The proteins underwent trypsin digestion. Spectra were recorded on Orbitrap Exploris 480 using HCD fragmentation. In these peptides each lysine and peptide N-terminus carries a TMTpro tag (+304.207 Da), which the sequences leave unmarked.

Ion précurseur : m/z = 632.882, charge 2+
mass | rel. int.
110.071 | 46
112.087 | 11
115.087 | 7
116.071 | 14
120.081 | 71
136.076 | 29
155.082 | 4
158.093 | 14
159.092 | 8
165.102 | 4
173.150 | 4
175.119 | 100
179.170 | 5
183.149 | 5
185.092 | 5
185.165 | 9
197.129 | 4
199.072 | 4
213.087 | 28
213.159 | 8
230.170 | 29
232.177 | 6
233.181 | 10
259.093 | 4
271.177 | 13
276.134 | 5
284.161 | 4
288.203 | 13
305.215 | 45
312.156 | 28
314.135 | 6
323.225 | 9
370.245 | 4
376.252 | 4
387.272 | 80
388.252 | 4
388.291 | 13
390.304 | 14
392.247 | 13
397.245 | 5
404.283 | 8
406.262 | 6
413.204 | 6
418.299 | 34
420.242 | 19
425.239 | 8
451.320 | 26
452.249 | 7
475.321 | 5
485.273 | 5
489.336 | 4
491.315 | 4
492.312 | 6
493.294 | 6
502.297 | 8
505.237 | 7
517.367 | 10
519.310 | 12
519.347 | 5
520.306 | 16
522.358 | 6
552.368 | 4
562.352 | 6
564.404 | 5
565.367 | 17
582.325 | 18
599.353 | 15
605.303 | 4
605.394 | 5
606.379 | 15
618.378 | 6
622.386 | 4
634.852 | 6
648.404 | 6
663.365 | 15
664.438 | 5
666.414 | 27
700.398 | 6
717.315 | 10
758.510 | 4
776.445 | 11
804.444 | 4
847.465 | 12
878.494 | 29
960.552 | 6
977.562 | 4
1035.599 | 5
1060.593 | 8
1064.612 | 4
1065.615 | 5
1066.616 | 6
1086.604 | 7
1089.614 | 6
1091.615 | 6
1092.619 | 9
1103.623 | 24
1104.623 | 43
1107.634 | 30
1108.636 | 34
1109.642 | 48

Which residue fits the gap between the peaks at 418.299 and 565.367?
Subtraction gives 147.068, which matches the residue mass of phenylalanine (F) (147.068).

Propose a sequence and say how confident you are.
LFTPDVIR (99%)

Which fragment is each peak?
Imm-R-NH3 112.087, Imm-F 120.081, y1-NH3 158.093, y1 175.119, y2-NH3 271.177, y2 288.203, tag ion 305.215, internal PDV 312.156, internal TPD 314.135, y3-NH3 370.245, y3 387.272, a1 390.304, internal TPDV 413.204, b1 418.299, internal PDVI 425.239, y4-NH3 485.273, y4 502.297, b2 565.367, y5-NH3 582.325, y5 599.353, b3-H2O 648.404, b3 666.414, y6 700.398, y7 847.465, b5 878.494, b6 977.562

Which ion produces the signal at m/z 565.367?
The ion b2 accounts for m/z 565.367: the first 2 residues (LF), charge 1+.

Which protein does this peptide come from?
NAD-dependent malic enzyme, mitochondrial (ME2, P23368), residues 398 to 405.

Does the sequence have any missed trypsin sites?
It has none.